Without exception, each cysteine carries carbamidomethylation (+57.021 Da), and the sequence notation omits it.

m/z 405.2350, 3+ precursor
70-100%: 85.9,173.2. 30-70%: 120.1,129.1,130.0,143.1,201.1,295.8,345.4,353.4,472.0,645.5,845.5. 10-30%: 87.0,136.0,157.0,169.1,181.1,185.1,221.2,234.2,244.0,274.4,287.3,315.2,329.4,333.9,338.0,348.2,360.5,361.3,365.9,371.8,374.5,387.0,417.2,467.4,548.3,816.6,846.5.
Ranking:
1. SLAPSLLDRNK (very high, 99%)
Elemental formula: C52H92N16O17
Calculated mass: 1212.6826 Da
Error: +0.4 ppm
Explained intensity: 37%
Bond coverage: 5 of 10
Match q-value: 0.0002
Order not shown by the fragments: S1-L2, S5-L6, L7-D8, R9-K11
Explained peaks: 417.2 [y3], 645.5 [y5], 845.5 [y7], 472.0 [y8²⁺], 201.1 [b2], 129.1 [y1-H2O], 173.2 [a2], 244.0 [a3 or y2-NH3], 85.9 [L/I immonium], 846.5 [y7 13C]

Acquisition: The protease used was trypsin. MS instrument: Orbitrap Eclipse. Fragment m/z values are accurate only to about 0.5.